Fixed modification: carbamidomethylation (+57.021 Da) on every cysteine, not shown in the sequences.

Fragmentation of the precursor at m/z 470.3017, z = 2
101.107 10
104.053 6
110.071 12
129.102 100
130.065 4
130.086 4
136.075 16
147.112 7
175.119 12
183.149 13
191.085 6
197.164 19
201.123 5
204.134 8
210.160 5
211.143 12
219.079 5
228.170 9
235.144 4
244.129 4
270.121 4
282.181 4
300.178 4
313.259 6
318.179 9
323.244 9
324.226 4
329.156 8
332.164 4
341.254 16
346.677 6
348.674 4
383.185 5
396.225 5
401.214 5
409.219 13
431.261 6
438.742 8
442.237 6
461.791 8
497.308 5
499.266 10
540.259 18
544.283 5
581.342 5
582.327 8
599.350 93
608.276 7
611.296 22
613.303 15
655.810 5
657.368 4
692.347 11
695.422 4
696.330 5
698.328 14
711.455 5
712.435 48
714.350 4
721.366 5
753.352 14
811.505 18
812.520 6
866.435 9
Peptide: KVLQINPK, 95%
Chemical formula: C43H78N12O11
Share of listed intensity explained: 49%
Precursor neutral mass: 938.589 Da
Order taken from the database: Q4-P7
Assigned peaks: [(147.11, "y1"), (599.35, "y5"), (300.18, "y5^2+"), (712.44, "y6"), (811.51, "y7"), (228.17, "b2"), (341.25, "b3"), (129.10, "y1-H2O"), (130.09, "y1-NH3"), (582.33, "y5-NH3"), (210.16, "b2-H2O"), (211.14, "b2-NH3"), (323.24, "b3-H2O"), (324.23, "b3-NH3"), (101.11, "a1"), (313.26, "a3"), (461.79, "prec-NH3^2+")]
Likely also present: RGDIGNTSAMYAR, charge 3, m/z 471.23; its peaks: y1 175.12, b3 329.16, y3 409.22, b4 442.24, y4 540.26, y5 611.30, b6 613.30, y6 698.33, b7 714.35

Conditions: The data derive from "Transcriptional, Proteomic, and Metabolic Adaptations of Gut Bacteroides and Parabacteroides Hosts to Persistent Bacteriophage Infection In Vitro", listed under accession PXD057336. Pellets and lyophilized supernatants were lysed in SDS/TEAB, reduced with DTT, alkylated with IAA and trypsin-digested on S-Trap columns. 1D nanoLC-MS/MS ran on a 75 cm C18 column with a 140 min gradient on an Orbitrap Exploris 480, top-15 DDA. Protease: trypsin. MS/MS on Orbitrap Exploris 480, fragmentation by HCD.